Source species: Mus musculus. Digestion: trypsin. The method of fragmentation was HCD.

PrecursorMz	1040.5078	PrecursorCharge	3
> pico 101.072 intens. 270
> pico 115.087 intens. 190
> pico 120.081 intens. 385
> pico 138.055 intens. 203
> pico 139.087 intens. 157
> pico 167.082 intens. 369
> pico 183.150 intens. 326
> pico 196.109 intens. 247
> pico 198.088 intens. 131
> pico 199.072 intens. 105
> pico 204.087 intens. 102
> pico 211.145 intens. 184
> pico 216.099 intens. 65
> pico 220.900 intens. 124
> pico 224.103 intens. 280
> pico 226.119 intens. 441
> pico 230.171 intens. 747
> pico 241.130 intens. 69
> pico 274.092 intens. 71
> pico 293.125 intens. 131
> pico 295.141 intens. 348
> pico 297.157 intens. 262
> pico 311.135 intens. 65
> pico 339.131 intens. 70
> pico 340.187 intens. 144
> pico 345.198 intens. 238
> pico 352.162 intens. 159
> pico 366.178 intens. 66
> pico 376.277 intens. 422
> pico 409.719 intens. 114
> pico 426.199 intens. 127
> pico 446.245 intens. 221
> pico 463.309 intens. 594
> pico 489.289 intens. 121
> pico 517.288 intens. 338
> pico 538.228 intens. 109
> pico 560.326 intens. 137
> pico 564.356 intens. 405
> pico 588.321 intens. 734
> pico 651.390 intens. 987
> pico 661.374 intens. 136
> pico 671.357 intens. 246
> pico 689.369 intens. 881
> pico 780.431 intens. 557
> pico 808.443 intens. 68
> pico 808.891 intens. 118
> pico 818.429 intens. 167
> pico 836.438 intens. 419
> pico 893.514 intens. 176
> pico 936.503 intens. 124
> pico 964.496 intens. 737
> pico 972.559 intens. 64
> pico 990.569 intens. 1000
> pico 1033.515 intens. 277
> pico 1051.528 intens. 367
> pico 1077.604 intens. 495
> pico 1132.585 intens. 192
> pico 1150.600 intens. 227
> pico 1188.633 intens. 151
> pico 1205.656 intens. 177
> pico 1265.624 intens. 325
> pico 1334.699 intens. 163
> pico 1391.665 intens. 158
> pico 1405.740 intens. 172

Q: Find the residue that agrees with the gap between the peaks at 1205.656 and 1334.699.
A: Subtraction gives 129.043, which matches the residue mass of glutamate (E) (129.043).

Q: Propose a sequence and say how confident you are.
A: [TMT6plex]-DTAATFQSVDGS[Phospho]PQAEQSPLESTSK[TMT6plex] (99%)

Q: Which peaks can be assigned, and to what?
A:
imm. Q	101.072
imm. F	120.081
PL-CO internal	183.150
QS-H2O internal	198.088
PL internal	211.145
QS internal	216.099
PQ internal	226.119
cleaved tag	230.171
PQA internal	297.157
PLE internal	340.187
b1	345.198
y1	376.277
PQAE internal	426.199
b2	446.245
y2	463.309
a3	489.289
b3	517.288
a4	560.326
y3	564.356
b4	588.321
y4	651.390
a5	661.374
b5-H2O	671.357
b5	689.369
y5	780.431
a6	808.443
b6-H2O	818.429
b6	836.438
y6	893.514
a7	936.503
b7	964.496
y7-H2O	972.559
y7	990.569
b8-H2O	1033.515
b8	1051.528
y8	1077.604
b9-H2O	1132.585
b9	1150.600
y9-NH3	1188.633
y9	1205.656
b10	1265.624
y10	1334.699
b12-H3PO4	1391.665
y11	1405.740

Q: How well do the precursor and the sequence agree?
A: Against the calculated m/z of 1040.4989, the error is +8.5 ppm.

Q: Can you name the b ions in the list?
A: b1, b2, b3, b4, b5, b6, b7, b8, b9 and b10.